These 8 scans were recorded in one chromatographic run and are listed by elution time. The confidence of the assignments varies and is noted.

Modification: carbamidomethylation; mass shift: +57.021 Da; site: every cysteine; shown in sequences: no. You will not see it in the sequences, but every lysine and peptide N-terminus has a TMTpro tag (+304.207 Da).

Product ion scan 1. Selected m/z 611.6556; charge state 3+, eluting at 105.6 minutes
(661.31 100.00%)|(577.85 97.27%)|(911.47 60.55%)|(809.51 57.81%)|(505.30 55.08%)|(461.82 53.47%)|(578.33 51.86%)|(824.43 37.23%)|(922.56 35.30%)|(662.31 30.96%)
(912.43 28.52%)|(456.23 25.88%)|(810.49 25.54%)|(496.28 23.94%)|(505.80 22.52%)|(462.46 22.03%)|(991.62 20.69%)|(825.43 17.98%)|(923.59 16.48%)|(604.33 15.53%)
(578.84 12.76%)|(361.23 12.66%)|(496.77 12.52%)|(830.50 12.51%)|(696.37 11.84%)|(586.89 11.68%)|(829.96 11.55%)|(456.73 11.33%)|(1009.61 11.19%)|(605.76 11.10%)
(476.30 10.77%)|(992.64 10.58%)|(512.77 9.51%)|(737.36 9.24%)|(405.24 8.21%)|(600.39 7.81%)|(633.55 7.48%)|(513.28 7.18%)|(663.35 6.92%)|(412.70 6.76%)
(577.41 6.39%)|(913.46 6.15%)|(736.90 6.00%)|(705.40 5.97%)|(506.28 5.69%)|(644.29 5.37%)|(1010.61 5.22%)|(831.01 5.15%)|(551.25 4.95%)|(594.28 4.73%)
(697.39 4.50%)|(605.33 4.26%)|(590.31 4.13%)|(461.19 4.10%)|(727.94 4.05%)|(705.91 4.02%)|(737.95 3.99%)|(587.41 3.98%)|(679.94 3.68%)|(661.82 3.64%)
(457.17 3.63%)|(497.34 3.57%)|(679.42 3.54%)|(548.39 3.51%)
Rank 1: YLDLISYGQDWR
Posterior probability: 0.99
Formula: C79[13C]7H126N18[15N]2O24 | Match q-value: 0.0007 | Observed mass: 1831.945 Da | Termini: one end was not made by the enzyme
Marked peaks:
y2	361.23
y6^2	412.70
y7^2	456.23
b5^2	461.82
y3	476.30
b6-H2O^2	496.28
b6^2	505.30
y8^2	512.77
b7-H2O^2	577.85
b7^2	586.89
y4	604.33
y4 13C	605.33
precursor-H2O^3	605.76
y5-NH3	644.29
y5	661.31
b3	696.37
b3 13C	697.39
b10-H2O^2	727.94
b10^2	736.90
b4	809.51
b4 13C	810.49
y6	824.43
y6 13C	825.43
b11^2	829.96
y7	911.47
y7 13C	912.43
b5	922.56
b5 13C	923.59
b6-H2O	991.62
b6-H2O 13C	992.64
b6	1009.61
b6 13C	1010.61

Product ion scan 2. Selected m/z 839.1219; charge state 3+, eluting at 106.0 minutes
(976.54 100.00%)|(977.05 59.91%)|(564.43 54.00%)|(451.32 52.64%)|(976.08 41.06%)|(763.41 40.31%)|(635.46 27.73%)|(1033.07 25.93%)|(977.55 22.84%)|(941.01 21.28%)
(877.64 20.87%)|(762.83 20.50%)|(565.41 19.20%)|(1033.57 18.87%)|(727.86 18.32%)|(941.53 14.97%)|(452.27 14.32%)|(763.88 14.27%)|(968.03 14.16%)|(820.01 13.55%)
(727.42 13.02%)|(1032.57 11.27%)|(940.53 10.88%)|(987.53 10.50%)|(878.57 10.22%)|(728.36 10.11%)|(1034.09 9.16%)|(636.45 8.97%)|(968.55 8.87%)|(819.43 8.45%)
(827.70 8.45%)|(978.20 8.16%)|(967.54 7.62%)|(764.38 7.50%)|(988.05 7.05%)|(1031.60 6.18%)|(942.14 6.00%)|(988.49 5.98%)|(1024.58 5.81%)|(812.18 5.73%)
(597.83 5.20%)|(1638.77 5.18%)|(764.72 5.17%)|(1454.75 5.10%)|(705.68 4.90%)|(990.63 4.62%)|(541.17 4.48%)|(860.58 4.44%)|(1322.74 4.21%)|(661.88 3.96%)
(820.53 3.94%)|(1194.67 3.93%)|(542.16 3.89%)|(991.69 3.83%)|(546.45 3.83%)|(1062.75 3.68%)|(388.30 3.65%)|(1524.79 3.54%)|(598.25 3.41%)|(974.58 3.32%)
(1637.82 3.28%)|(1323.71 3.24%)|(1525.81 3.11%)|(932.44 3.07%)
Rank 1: GQSPEDIYQMALNQALK selected as M+1
Posterior probability: 0.45
Next best: GQSPEDIYQMALN(deam)QALK [0.20]; GQSPEDIYQMALNQ(deam)ALK [0.10]; GQSPEDIYQ(deam)MALNQALK [0.05]
Observed mass: 2514.344 Da (M+1 peak)
Marked peaks for the leading candidate:
y1	451.32
y1 13C	452.27
y2-H2O	546.45
y2	564.43
y2 13C	565.41
b8^2	597.83
y3	635.46
y3 13C	636.45
b9^2	661.88
b10^2	727.42
b11^2	762.83
y4	763.41
b12^2	819.43
y5-NH3	860.58
y5	877.64
y5 13C	878.57
b14^2	940.53
b15^2	976.08
y6	990.63
b7	1031.60
b16^2	1032.57
b8	1194.67
b9	1322.74
b9 13C	1323.71
b11	1524.79
b11 13C	1525.81
b12	1637.82

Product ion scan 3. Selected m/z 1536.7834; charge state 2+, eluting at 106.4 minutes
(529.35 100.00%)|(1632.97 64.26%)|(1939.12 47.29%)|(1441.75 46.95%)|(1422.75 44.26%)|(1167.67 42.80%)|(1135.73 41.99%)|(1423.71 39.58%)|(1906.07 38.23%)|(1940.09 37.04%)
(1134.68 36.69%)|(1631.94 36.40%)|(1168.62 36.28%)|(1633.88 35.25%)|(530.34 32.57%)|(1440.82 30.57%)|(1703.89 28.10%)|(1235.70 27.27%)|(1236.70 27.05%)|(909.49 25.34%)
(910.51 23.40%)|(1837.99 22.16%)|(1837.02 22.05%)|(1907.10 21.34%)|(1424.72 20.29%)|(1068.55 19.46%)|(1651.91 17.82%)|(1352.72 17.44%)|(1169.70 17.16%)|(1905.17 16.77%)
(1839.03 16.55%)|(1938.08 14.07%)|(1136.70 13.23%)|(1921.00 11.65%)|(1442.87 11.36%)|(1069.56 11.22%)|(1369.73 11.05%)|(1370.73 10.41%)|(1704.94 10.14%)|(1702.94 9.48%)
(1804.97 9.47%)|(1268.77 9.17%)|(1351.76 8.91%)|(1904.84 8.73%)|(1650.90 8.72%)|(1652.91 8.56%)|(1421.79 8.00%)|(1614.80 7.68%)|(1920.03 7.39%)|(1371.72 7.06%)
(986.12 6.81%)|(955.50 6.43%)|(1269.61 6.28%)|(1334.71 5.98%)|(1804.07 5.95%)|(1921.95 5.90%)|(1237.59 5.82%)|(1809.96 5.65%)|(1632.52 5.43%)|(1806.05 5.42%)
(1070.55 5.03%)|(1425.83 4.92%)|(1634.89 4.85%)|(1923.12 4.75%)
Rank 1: DFCNNLVTTAPLWTPQPPADPGSLR selected as M+1
Posterior probability: 0.15
Next best: DFCNNLVTTAPLWTPQ(deam)PPADPGSLR [0.05]; DFCN(deam)NLVTTAPLWTPQPPADPGSLR [0.05]
Observed mass: 3071.552 Da (M+1 peak)
Marked peaks for the leading candidate:
y5	529.35
y5 13C	530.34
y9	909.49
b5	955.50
b6	1068.55
b6 13C	1069.56
y11	1134.68
b7	1167.67
b7 13C	1168.62
y12	1235.70
b8	1268.77
b8 13C	1269.61
b9-H2O	1351.76
b9-NH3	1352.72
b9	1369.73
b9 13C	1370.73
y13	1421.79
b10-H2O	1422.75
b10-H2O 13C	1423.71
b10	1440.82
y15-NH3	1614.80
y15	1631.94
b12-H2O	1632.97
b12-H2O 13C	1633.88
b12	1650.90
y16	1702.94
y17	1804.07
b13	1837.02
b13 13C	1837.99
y18	1905.17
b14-H2O	1920.03
b14-NH3	1921.00
b14-NH3 13C	1921.95
b14	1938.08

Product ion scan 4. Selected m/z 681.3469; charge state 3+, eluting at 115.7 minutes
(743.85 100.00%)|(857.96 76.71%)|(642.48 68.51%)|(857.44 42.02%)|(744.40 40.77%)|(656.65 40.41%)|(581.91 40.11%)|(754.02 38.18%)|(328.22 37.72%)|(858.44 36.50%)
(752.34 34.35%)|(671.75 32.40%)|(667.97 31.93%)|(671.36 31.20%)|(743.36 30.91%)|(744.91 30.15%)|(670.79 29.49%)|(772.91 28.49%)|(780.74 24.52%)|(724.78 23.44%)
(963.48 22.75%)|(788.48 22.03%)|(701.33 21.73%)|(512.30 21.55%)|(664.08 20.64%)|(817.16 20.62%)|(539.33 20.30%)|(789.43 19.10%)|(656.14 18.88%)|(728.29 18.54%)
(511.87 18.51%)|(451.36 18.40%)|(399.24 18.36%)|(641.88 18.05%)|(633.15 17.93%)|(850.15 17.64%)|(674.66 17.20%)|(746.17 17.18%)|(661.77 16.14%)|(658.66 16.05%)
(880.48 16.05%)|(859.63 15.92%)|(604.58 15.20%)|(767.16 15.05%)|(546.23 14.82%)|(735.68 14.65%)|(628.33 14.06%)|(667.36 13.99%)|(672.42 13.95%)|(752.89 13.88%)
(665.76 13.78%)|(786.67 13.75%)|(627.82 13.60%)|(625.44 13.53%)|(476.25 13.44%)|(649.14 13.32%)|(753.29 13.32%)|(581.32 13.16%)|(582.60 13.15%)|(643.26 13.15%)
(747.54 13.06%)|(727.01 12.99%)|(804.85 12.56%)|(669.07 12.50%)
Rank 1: NMCGLAACASYPIPLV selected as M+1
Posterior probability: 0.85
Formula: C83[13C]7H146N20[15N]2O25S3 | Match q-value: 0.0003 | Observed mass: 2041.019 Da (M+1 peak)
Marked peaks:
y3	328.22
b10^2	670.79
y6	701.33
b11-H2O^2	743.36
b11^2	752.34
y7	788.48
b13^2	857.44
b5	880.48

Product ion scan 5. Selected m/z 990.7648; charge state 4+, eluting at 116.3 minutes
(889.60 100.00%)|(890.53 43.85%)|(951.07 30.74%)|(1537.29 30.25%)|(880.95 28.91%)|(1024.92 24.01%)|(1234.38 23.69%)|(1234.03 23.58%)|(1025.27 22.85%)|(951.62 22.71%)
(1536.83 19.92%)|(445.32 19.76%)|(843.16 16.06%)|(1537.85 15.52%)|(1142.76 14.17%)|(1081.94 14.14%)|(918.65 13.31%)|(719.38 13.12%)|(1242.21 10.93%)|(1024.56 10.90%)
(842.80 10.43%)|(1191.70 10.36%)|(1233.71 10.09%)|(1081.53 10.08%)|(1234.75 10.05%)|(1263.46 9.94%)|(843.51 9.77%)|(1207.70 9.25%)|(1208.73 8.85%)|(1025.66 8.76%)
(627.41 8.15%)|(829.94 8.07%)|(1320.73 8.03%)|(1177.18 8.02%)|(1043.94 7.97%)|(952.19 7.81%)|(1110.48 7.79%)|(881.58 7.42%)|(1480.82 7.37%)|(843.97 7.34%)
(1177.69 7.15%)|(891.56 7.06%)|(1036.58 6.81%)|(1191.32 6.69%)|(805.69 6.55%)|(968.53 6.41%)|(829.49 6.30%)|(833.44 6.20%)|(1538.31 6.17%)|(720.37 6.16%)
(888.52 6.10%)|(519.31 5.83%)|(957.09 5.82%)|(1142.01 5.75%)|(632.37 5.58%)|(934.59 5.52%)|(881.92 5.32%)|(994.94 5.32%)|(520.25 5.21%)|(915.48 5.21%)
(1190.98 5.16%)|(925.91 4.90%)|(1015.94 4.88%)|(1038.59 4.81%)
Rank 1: HQDILQPVAGPGHWNDPDMLLIGNFGLSLEQSR selected as M+1
Posterior probability: 0.80
Observed mass: 3959.030 Da (M+1 peak)
Marked peaks:
y8^2	445.32
y4	519.31
y5	632.37
y6	719.38
y6 13C	720.37
b20^3	842.80
y8	889.60
y8 13C	890.53
b25^3	1024.56
y9	1036.58
y11	1207.70
y11 13C	1208.73
b20^2	1263.46
y12	1320.73

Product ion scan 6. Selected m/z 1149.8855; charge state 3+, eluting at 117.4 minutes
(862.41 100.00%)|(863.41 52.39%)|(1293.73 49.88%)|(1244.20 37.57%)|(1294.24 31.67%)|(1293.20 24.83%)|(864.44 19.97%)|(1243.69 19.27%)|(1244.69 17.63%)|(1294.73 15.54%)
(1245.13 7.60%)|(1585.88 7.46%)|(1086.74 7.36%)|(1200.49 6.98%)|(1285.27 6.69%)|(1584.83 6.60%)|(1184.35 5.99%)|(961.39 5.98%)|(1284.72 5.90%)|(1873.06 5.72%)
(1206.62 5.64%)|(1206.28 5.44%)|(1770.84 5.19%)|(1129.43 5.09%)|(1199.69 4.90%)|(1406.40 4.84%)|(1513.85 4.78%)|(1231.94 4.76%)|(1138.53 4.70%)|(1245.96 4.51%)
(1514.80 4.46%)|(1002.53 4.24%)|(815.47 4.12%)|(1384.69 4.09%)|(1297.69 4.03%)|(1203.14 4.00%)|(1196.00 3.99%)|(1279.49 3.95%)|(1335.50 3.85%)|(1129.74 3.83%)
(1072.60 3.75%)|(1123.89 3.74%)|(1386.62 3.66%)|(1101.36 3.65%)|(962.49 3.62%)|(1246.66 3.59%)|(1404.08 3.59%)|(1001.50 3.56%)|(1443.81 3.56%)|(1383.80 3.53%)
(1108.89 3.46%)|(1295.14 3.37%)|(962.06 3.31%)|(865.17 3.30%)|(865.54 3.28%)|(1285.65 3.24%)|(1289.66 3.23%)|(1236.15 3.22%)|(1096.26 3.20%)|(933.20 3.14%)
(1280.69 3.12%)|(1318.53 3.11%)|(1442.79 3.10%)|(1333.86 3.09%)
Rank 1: GFYDLDALNEAAWTSAQ(deam)SQLVPCNVCGR
Posterior probability: 0.35
Next best: GFYDLDALN(deam)EAAWTSAQSQLVPCNVCGR [0.25]; GFYDLDALNEAAWTSAQSQLVPCNVCGR selected as M+1 [0.15]
Observed mass: 3446.635 Da
Marked peaks for the leading candidate:
y7	862.41
y7 13C	863.41
y8	961.39
b8	1199.69
b20^2	1244.20
y11	1289.66
b21^2	1293.73
b10	1442.79
b11	1513.85
b11 13C	1514.80
b12	1584.83
b12 13C	1585.88
b13	1770.84

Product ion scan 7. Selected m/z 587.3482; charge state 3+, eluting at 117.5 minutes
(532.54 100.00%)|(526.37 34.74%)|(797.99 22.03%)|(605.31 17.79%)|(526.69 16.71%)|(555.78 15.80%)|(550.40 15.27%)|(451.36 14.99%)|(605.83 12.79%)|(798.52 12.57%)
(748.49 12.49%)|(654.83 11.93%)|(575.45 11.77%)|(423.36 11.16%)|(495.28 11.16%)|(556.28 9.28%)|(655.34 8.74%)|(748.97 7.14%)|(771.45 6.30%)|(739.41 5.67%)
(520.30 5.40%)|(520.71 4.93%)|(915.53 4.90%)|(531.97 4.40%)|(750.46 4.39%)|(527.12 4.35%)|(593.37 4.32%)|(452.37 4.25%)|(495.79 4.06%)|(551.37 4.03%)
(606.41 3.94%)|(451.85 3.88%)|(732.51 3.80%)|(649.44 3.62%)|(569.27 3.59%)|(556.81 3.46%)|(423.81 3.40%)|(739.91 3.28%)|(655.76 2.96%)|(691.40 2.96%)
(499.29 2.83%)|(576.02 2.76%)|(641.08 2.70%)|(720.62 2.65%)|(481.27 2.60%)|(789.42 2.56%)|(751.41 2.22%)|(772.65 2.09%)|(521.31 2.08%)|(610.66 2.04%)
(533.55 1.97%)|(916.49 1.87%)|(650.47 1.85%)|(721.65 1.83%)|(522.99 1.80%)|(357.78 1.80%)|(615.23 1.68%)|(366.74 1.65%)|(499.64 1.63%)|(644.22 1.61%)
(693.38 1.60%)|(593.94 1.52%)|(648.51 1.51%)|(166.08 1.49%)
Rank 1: QVTVLGSPVPVNVF
Posterior probability: 0.90
Formula: C76[13C]7H135N17[15N]2O22 | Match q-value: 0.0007 | Observed mass: 1759.023 Da | Termini: one end was not made by the enzyme
Marked peaks:
b5^2	423.36
b7^2	495.28
b2	532.54
b2 13C	533.55
y5	575.45
b9^2	593.37
a3	605.31
b4	732.51
b12^2	748.49
y7	771.45
b13^2	797.99
y9	915.53
y9 13C	916.49

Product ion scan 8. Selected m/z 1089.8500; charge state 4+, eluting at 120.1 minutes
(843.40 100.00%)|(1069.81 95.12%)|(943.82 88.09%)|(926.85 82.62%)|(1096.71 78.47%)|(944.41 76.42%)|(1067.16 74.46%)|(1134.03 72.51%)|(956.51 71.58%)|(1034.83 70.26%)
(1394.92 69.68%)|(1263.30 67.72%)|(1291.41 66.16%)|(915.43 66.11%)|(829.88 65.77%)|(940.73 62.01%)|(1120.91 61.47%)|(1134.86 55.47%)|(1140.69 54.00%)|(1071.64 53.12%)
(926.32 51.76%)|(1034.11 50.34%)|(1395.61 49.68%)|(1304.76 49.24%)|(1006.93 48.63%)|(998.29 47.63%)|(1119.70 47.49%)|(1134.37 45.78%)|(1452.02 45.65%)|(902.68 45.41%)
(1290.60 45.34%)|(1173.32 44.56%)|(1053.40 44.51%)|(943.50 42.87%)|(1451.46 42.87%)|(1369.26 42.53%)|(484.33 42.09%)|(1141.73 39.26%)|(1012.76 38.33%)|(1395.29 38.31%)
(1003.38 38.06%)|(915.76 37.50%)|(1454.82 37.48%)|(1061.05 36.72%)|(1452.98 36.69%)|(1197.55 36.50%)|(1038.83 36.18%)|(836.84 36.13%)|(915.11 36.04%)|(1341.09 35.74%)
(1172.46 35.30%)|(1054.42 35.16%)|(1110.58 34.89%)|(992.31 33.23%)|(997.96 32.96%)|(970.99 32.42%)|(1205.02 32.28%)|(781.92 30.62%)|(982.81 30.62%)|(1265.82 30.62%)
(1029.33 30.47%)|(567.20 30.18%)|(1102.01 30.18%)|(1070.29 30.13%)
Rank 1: TSQIQGQVSEVTLTLDSKTYINSLAILDDEPVIR selected as M+1
Posterior probability: 0.30
Next best: TSQIQGQVSEVTLTLDSKTYIN(deam)SLAILDDEPVIR [0.15]; TSQIQGQ(deam)VSEVTLTLDSKTYINSLAILDDEPVIR [0.10]; TSQIQ(deam)GQVSEVTLTLDSKTYINSLAILDDEPVIR [0.10]
Observed mass: 4355.371 Da (M+1 peak)
Marked peaks for the leading candidate:
y4	484.33
y7	843.40
y8	956.51
y9	1069.81
y10	1140.69
y10 13C	1141.73
y20^2	1290.60
y21^2	1341.09
b20^2	1394.92
b21^2	1451.46
y13	1454.82

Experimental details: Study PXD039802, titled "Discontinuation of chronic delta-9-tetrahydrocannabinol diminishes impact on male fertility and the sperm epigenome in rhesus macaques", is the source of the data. Sample source (organism): Macaca mulatta. Sample details: run type: fraction series; material: seminal fluid; mixed conditions: pre-THC, moderate THC, heavy THC and post-discontinuation samples plus pooled reference. Enzyme used for proteolysis: trypsin. Spectra were acquired on Orbitrap Fusion. Low-resolution MS/MS; allow 0.5 m/z on fragment masses.